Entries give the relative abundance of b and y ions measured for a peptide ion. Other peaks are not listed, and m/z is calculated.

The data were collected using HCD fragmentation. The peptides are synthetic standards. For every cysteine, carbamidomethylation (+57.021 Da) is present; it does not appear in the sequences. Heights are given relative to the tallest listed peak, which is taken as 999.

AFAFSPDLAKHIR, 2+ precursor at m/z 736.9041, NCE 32
175.119	111	y1
219.113	587	b2
288.203	48	y2
290.150	476	b3
369.243	16	y6^2
425.262	143	y3
437.218	32	b4
475.283	349	y8^2
518.799	254	y9^2
524.250	32	b5
553.357	95	y4
592.333	127	y10^2
624.394	95	y5
627.851	159	y11^2
701.385	63	y12^2
852.505	95	y7
949.558	999	y8
1036.590	555	y9
1183.658	254	y10
1254.695	174	y11

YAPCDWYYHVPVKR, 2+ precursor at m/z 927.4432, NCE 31
175.119	120	y1
235.108	30	b2
303.214	10	y2
499.335	460	y4
598.404	110	y5
607.218	20	b5
624.338	60	y9^2
681.851	10	y10^2
735.462	180	y6
761.867	50	y11^2
793.297	10	b6
810.393	999	y12^2
845.912	70	y13^2
898.526	190	y7
1061.589	140	y8
1119.424	10	b8
1247.668	80	y9
1256.483	30	b9
1355.551	60	b10
1362.695	60	y10
1522.726	10	y11
1619.779	20	y12

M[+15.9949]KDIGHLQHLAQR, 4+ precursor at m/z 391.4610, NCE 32
175.119	340	y1
187.611	20	y3^2
244.153	40	y4^2
276.138	50	b2
281.139	20	b5^2
303.178	270	y2
312.682	160	y5^2
334.858	80	y8^3
349.668	40	b6^2
353.865	90	y9^3
374.215	999	y3
376.712	20	y6^2
391.165	60	b3
391.560	60	y10^3
406.210	20	b7^2
429.902	50	y11^3
433.254	110	y7^2
470.239	70	b8^2
487.299	460	y4
501.783	70	y8^2
504.249	20	b4
530.294	280	y9^2
538.769	80	b9^2
561.270	70	b5
586.836	40	y10^2
624.358	270	y5
644.349	40	y11^2
698.329	30	b6
752.416	130	y6
811.413	30	b7
865.500	90	y7
939.472	40	b8

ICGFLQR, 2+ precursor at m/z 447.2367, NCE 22
175.119	30	y1
274.122	340	b2
303.178	30	y2
331.143	30	b3
390.695	330	y6^2
416.262	70	y3
478.212	20	b4
563.330	60	y4
620.352	999	y5
780.382	519	y6

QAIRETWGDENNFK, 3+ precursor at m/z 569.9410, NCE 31
147.113	275	y1
200.103	75	b2
294.181	225	y2
383.672	50	y6^2
408.224	125	y3
522.267	275	y4
598.331	50	b5
651.310	350	y5
698.318	125	y11^2
754.860	375	y12^2
766.337	275	y6
790.379	225	y13^2
823.358	999	y7
1009.437	150	y8

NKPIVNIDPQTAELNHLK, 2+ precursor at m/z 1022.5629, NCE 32
147.113	20	y1
243.145	170	b2
260.197	40	y2
340.198	30	b3
397.256	110	y3
453.282	80	b4
511.299	130	y4
552.350	120	b5
575.814	30	y10^2
624.383	90	y5
633.328	10	y11^2
666.393	30	b6
710.875	20	b13^2
753.425	70	y6
779.477	60	b7
796.426	40	y14^2
824.462	70	y7
892.968	100	b16^2
894.504	160	b8
901.494	250	y16^2
925.510	70	y8
965.541	30	y17^2
1053.569	30	y9
1150.621	999	y10
1265.648	360	y11
1378.733	90	y12
1492.775	240	y13
1591.844	130	y14
1647.870	30	b15
1704.928	30	y15
1801.981	130	y16

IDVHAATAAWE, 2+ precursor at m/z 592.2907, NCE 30
148.060	400	y1
229.118	20	b2
334.140	410	y2
405.177	20	y3
425.725	20	b9^2
465.246	90	b4
518.764	40	b10^2
536.283	180	b5
607.320	190	b6
648.299	20	y6
708.367	130	b7
779.405	300	b8
850.442	999	b9
1036.521	70	b10

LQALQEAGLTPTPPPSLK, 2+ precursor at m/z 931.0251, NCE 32
147.113	10	y1
242.150	340	b2
260.197	10	y2
313.187	480	b3
347.229	10	y3
426.271	70	b4
444.282	80	y4
541.334	190	y5
554.330	20	b5
638.387	999	y6
683.372	50	b6
739.435	30	y7
754.409	20	b7
811.431	20	b8
836.488	220	y8
924.515	10	b9
937.535	160	y9
1025.563	10	b10
1050.619	40	y10
1107.641	200	y11
1178.678	150	y12
1307.721	110	y13
1417.769	10	b14
1435.779	70	y14
1548.863	30	y15
1619.900	40	y16

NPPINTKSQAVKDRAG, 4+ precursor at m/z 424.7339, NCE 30
212.103	20	b2
273.653	30	y5^2
303.178	40	y3
323.188	20	y6^2
358.706	20	y7^2
387.551	20	y11^3
418.204	100	y4
422.240	10	b4
422.735	20	y8^2
425.565	70	y12^3
463.260	140	y13^3
466.251	200	y9^2
495.611	999	y14^3
527.962	170	y15^3
530.299	70	y10^2
546.299	200	y5
580.823	100	y11^2
637.844	440	y12^2
645.368	50	y6
694.386	140	y13^2
716.405	50	y7
742.913	30	y14^2
844.464	10	y8
931.496	50	y9

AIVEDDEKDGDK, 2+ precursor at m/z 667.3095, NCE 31
147.113	190	y1
185.128	999	b2
284.197	200	b3
319.161	180	y3
413.239	50	b4
434.188	110	y4
461.193	130	y8^2
525.715	240	y9^2
562.283	140	y5
575.249	999	y10^2
631.791	130	y11^2
643.293	30	b6
691.326	160	y6
806.353	180	y7
921.380	609	y8
1015.458	80	b9
1050.422	889	y9
1149.491	999	y10
1187.506	70	b11

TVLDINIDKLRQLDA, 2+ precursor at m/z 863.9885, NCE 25
201.123	599	b2
314.207	130	b3
429.234	460	b4
542.318	150	b5
593.333	50	y10^2
602.326	220	y5
641.380	90	b11^2
649.875	420	y11^2
656.361	130	b6
705.409	130	b12^2
707.388	230	y12^2
715.410	200	y6
761.951	300	b13^2
763.930	909	y13^2
769.445	140	b7
819.465	999	b14^2
843.505	260	y7
884.472	100	b8
958.532	400	y8
1071.616	130	y9
1125.651	80	b10
1185.659	420	y10
1281.753	60	b11
1298.743	100	y11
1413.770	160	y12